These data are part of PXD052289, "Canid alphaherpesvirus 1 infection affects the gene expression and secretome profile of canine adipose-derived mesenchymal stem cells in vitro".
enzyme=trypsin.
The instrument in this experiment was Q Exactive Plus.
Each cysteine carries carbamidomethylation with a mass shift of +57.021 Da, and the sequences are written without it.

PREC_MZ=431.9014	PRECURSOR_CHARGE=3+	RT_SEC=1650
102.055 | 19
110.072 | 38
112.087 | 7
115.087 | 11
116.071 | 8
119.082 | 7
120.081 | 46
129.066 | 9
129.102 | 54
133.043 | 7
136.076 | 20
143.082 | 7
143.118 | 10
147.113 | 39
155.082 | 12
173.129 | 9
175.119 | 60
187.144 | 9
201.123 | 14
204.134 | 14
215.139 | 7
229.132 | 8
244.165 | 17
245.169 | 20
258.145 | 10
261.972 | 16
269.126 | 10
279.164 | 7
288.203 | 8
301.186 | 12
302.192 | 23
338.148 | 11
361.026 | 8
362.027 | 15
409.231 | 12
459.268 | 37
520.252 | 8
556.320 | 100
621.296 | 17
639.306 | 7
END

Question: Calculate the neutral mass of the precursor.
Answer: A neutral mass of 1292.682 Da follows from (m/z − 1.00728) × 3.

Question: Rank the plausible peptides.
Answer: EAHSLTVPGNLR (confident)

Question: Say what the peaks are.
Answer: 175.119 [y1], 288.203 [y2], 459.268 [y4], 556.320 [y5], 338.148 [b3], 639.306 [b6], 520.252 [b5-H2O], 621.296 [b6-H2O], 102.055 [a1], 155.082 [PG internal], 173.129 [SL-CO internal], 187.144 [LT-CO internal], 201.123 [SL internal], 215.139 [LT internal], 269.126 [PGN internal], 110.072 [imm(H)], 112.087 [imm(R-NH3)]

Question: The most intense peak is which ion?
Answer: The identity of the m/z 556.320 peak is y5: the last 5 residues (PGNLR), charge 1+.

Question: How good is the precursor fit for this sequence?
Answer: That is an error of -1.0 ppm, since the calculated m/z is 431.9018.

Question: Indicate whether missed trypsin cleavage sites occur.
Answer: Zero missed sites.

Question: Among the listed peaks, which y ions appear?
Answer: y1, y2, y4 and y5.